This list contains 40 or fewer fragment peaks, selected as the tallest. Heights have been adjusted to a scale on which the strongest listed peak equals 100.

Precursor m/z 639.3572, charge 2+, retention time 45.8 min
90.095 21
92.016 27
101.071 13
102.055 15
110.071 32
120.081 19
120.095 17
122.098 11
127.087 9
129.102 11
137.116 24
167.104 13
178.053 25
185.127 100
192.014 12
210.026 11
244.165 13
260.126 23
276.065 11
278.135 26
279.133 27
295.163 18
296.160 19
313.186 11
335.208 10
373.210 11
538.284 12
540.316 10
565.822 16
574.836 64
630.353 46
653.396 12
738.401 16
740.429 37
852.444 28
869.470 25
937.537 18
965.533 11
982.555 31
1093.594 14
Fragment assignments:
m/z 185.13: y1
m/z 574.84: y9++
m/z 630.35: precursor-H2O++
m/z 740.43: y6
m/z 982.56: y8
m/z 852.44: b7
m/z 279.13: b2-NH3
m/z 869.47: y7
m/z 296.16: b2
m/z 937.54: a8
m/z 738.40: b6
m/z 102.06: a1
m/z 1093.59: b9
m/z 101.07: Q immonium
m/z 538.28: b4
m/z 653.40: y5
m/z 965.53: b8
m/z 313.19: y2
m/z 540.32: y4
Peptide: ER(+10)LESLNIQR(+10), very high
Mods: a heavy SILAC label on R2 and a heavy SILAC label on R10 | Precursor mass error: -0.3 ppm | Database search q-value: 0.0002 | Source protein: Eukaryotic translation initiation factor 3 subunit A (EIF3A, Q14152) | Protein positions: 580-589 | Species: Homo sapiens

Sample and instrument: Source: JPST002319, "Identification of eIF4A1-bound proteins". The sample was prepared from Homo sapiens. The sample: strain: HEK293; material: cells; extract: streptavidin pulldown; silac mix: light naive cells vs heavy SBP-tagged eIF4A1-expressing cells. Enzymatic digestion was performed using trypsin. The experiment used Q Exactive as its mass spectrometer.